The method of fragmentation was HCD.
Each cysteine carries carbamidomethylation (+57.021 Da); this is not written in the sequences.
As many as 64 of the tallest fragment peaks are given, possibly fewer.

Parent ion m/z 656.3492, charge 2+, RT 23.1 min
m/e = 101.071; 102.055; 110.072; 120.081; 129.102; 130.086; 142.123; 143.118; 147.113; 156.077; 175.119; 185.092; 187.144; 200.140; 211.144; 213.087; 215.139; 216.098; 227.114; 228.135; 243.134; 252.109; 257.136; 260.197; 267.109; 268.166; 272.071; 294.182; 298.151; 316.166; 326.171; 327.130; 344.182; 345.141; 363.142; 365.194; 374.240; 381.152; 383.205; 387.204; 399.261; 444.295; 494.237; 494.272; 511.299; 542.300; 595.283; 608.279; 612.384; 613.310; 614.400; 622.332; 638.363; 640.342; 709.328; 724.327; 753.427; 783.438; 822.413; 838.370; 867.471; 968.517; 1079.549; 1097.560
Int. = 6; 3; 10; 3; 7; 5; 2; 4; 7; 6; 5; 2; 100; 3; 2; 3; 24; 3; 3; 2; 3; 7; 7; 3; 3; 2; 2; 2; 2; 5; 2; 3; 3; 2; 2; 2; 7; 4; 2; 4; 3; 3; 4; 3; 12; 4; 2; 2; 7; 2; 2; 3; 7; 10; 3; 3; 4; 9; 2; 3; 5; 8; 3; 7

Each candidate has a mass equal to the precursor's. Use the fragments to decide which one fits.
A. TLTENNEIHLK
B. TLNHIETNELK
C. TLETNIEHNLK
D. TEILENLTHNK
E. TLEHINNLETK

C, sequence TLETNIEHNLK. Series b and y, matched ions: 6 for A, 4 for B, 11 for C, 3 for D and 6 for E.

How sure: 0.99
Fragment assignments: 102.055 (imm E), 110.072 (imm H), 129.102 (y1-H2O), 130.086 (y1-NH3), 147.113 (y1), 187.144 (a2), 200.140 (int(NI-CO)), 215.139 (b2), 216.098 (int(TN)), 228.135 (int(NI)), 243.134 (int(LE)), 252.109 (int(HN)), 260.197 (y2), 267.109 (int(EH)), 326.171 (b3-H2O), 327.130 (int(ETN-H2O)), 344.182 (b3), 345.141 (int(ETN)), 363.142 (int(EHN-H2O)), 365.194 (int(HNL)), 374.240 (y3), 381.152 (int(EHN)), 494.237 (int(NIEH)), 494.272 (y4-NH3), 511.299 (y4), 622.332 (y5-H2O), 640.342 (y5), 753.427 (y6), 867.471 (y7), 968.517 (y8), 1079.549 (y9-H2O), 1097.560 (y9)